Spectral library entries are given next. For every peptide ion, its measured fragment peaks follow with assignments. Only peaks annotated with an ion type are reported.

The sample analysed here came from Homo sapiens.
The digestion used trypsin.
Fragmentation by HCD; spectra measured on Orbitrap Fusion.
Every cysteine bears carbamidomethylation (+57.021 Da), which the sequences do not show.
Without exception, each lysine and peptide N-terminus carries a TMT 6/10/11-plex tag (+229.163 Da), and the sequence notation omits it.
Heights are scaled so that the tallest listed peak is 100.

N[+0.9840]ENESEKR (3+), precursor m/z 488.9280
- <p m="345.196" h="100"/> b1
- <p m="560.792" h="80"/> y7(2+)
- <p m="230.170" h="76"/> tag ion
- <p m="175.119" h="62"/> y1
- <p m="266.692" h="60"/> y2(2+)
- <p m="374.729" h="47"/> y4(2+)
- <p m="588.282" h="37"/> b3
- <p m="474.239" h="26"/> b2
- <p m="717.325" h="25"/> b4
- <p m="496.271" h="18"/> y6(2+)
- <p m="933.399" h="16"/> b6
- <p m="515.349" h="14"/> y2-NH3
- <p m="551.789" h="14"/> y7-H2O(2+)
- <p m="731.425" h="11"/> y4-NH3
- <p m="644.393" h="11"/> y3-NH3
- <p m="804.356" h="10"/> b5
- <p m="483.255" h="10"/> parent-NH3(3+)
- <p m="158.093" h="10"/> y1-NH3
- <p m="560.287" h="9"/> a3
- <p m="905.408" h="7"/> a6
- <p m="482.925" h="6"/> parent-H2O(3+)
- <p m="244.093" h="6"/> int EN
- <p m="199.071" h="5"/> int ES-H2O
- <p m="748.445" h="5"/> y4
- <p m="1120.567" h="5"/> y7
- <p m="217.081" h="5"/> int ES
- <p m="446.243" h="5"/> a2
- <p m="974.510" h="4"/> y6-NH3
- <p m="532.376" h="4"/> y2
- <p m="487.303" h="4"/> int EK
- <p m="226.083" h="4"/> int EN-H2O
- <p m="331.216" h="4"/> y3(2+)
- <p m="439.251" h="4"/> y5(2+)
- <p m="776.361" h="3"/> a5
Certainty: 99%

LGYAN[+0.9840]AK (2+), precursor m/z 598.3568
- <p m="447.311" h="100"/> y2
- <p m="230.169" h="94"/> tag ion
- <p m="749.401" h="57"/> b5
- <p m="562.338" h="25"/> y3
- <p m="376.276" h="23"/> y1
- <p m="315.258" h="20"/> a1
- <p m="634.374" h="19"/> b4
- <p m="343.252" h="18"/> b1
- <p m="400.275" h="17"/> b2
- <p m="853.456" h="15"/> y6
- <p m="633.374" h="12"/> y4
- <p m="535.343" h="11"/> a3
- <p m="820.434" h="5"/> b6
- <p m="136.075" h="4"/> imm. Y
- <p m="545.310" h="3"/> y3-NH3
- <p m="606.383" h="3"/> a4
- <p m="796.432" h="2"/> y5
- <p m="372.280" h="2"/> a2
Certainty: 99%